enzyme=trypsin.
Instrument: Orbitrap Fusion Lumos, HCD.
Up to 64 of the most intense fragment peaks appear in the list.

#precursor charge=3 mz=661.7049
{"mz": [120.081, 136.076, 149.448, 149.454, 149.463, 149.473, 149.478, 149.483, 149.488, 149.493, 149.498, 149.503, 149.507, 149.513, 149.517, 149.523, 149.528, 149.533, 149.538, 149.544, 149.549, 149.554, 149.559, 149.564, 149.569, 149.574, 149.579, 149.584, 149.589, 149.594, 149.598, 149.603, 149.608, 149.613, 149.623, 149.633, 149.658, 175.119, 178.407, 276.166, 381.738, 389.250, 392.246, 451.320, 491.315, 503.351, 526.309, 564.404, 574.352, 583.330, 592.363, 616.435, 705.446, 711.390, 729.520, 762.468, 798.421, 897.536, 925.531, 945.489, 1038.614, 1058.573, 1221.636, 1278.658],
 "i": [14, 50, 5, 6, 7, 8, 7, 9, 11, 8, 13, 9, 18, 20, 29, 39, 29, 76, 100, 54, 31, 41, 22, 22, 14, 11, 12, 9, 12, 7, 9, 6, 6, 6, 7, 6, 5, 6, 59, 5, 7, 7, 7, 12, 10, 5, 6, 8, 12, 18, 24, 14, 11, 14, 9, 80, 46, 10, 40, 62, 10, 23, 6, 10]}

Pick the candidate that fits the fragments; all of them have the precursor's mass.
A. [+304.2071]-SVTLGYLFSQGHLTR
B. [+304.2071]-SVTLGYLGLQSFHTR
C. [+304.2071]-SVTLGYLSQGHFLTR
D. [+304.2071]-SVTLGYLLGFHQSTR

A, which is [+304.2071]-SVTLGYLFSQGHLTR. Matched b and y ion counts: 18 for A, 13 for B, 14 for C and 13 for D.

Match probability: 0.99
Fragment annotation:
ion	m/z
b(5)	762.468
y(8)	945.489
imm(Y)	136.076
y(7)	798.421
b(6)	925.531
b(3)	592.363
y(9)	1058.573
y(5)	583.330
y(6)	711.390
imm(F)	120.081
b(3)-18	574.352
b(4)	705.446
b(2)	491.315
y(11)	1278.658
b(7)	1038.614
a(6)	897.536
b(1)	392.246
y(3)	389.250
y(1)	175.119
y(4)	526.309
y(10)	1221.636
y(2)	276.166